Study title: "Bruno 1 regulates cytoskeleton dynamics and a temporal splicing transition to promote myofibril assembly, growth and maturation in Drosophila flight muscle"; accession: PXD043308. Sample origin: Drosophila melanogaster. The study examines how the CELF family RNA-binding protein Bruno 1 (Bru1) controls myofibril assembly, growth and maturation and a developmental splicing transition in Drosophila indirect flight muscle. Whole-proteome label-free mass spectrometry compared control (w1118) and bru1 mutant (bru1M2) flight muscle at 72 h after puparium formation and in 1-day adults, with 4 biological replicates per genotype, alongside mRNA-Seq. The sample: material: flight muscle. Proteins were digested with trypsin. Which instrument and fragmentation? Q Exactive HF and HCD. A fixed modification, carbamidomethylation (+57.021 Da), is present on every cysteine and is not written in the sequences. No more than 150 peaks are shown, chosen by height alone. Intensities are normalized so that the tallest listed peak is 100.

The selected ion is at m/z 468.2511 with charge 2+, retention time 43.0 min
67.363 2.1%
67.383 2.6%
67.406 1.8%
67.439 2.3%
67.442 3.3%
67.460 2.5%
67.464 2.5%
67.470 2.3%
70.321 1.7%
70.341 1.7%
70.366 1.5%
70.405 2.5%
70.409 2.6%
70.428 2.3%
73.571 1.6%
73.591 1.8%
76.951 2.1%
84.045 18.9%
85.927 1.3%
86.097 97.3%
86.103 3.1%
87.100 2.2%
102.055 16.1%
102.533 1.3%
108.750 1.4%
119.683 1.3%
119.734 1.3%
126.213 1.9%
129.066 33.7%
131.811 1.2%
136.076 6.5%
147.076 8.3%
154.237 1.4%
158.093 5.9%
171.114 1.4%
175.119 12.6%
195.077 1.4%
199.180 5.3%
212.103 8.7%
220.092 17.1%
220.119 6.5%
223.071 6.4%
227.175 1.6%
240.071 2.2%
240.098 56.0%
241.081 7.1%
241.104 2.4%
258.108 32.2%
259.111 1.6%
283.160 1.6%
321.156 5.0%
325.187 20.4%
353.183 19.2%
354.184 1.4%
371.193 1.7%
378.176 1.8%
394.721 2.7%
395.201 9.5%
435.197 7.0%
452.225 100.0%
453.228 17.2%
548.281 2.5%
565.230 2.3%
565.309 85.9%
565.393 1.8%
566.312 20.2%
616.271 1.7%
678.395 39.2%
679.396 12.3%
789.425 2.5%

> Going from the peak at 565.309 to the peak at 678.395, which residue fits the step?
The residue mass of leucine or isoleucine (L/I) is 113.084, which matches the gap of 113.086.

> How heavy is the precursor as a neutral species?
By the relation M = (m/z − 1.00728) × 2, M is 934.488 Da.

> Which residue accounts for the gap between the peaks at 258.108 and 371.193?
The gap amounts to 113.085; the matching residue is leucine or isoleucine (L/I) at residue mass 113.084.

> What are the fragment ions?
{"175.119": "y1 +R", "395.201": "y3 +GY", "452.225": "y4 +G", "565.309": "y5 +L", "283.160": "y5(2+)", "678.395": "y6 +I", "258.108": "b2 +EQ", "371.193": "b3 +I", "158.093": "y1-NH3", "321.156": "y2-NH3", "378.176": "y3-NH3", "435.197": "y4-NH3", "548.281": "y5-NH3", "789.425": "y7-NH3", "240.098": "b2-H2O", "241.081": "b2-NH3", "353.183": "b3-H2O", "102.055": "a1", "171.114": "int. LG", "199.180": "int. IL-CO", "227.175": "int. IL", "84.045": "immonium E-H2O", "86.097": "immonium L/I", "136.076": "immonium Y", "87.100": "immonium L/I 13C", "259.111": "b2 13C", "354.184": "b3-H2O 13C", "453.228": "y4 13C", "566.312": "y5 13C", "679.396": "y6 13C"}

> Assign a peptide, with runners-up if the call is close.
EQILGGYR [confident]

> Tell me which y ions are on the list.
y1, y3, y4, y5 and y6.

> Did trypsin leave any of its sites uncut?
It has none.

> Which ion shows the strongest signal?
That's y4 at m/z 452.225, in other words the last 4 residues (GGYR), charge 1+.